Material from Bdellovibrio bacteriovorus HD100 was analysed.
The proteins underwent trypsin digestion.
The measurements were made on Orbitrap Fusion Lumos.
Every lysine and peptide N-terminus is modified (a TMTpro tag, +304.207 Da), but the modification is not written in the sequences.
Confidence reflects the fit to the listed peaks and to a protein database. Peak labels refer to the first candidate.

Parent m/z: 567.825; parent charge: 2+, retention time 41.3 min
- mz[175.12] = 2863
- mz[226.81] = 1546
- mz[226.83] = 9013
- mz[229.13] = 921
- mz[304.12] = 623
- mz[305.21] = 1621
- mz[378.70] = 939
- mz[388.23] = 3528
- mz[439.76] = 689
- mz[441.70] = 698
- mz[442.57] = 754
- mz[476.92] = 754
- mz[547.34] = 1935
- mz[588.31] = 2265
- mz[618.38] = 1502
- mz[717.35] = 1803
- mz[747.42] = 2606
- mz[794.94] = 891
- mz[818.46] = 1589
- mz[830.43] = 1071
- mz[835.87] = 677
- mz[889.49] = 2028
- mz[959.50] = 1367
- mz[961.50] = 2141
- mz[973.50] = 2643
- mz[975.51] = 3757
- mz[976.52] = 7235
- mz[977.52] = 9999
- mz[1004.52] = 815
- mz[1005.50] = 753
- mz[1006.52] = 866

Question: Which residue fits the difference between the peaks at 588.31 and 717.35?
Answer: The match is glutamate (E): gap 129.04, residue mass 129.04.

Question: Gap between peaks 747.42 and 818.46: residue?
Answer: The gap is 71.04, which matches alanine (A), residue mass 71.04.

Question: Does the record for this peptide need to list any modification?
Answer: No, none.

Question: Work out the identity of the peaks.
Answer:
- y4+, 388.23
- y1+, 175.12
- b4+, 747.42
- y6+, 588.31
- b6+, 889.49
- b2+, 547.34
- y7+, 717.35
- whole tag, 305.21
- b5+, 818.46
- b3+, 618.38
- y2-NH3+, 229.13

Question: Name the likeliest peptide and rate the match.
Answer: LEAEAAAR - 99%

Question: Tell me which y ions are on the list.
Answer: y1, y4, y6 and y7.

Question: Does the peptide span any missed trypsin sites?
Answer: No missed cleavages.

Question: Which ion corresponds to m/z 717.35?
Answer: Peak at m/z 717.35, assigned y7+: the last 7 residues (EAEAAAR), charge 1+.